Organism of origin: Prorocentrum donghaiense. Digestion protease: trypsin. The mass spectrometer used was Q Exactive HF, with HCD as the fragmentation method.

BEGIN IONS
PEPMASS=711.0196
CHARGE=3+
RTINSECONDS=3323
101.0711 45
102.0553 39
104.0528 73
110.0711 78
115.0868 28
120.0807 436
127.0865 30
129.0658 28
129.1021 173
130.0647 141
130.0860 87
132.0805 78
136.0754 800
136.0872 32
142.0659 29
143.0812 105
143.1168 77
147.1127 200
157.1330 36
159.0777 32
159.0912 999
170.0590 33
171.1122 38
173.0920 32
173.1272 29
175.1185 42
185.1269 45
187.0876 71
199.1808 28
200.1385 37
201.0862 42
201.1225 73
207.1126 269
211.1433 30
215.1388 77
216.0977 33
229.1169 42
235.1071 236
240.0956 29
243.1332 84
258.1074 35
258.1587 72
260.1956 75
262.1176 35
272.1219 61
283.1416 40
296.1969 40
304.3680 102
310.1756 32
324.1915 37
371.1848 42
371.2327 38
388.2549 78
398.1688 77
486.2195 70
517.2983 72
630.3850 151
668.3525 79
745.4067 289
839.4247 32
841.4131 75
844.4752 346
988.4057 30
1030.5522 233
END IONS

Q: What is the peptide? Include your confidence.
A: YAYFNTNNLWVDLEQLK (prob. 0.99)

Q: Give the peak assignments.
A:
101.0711  Imm-Q
102.0553  Imm-E
120.0807  Imm-F
129.1021  y1-H2O
130.0860  y1-NH3
136.0754  Imm-Y
147.1127  y1
159.0912  Imm-W
201.1225  int. DL-CO
207.1126  a2
215.1388  int. LE-CO
216.0977  int. NT
229.1169  int. DL
235.1071  b2
240.0956  int. EQ-H2O
243.1332  int. LE
258.1074  int. EQ
260.1956  y2
262.1176  int. FN
371.2327  y3-NH3
388.2549  y3
398.1688  b3
486.2195  int. DLEQ
517.2983  y4
630.3850  y5
745.4067  y6
844.4752  y7
988.4057  b8
1030.5522  y8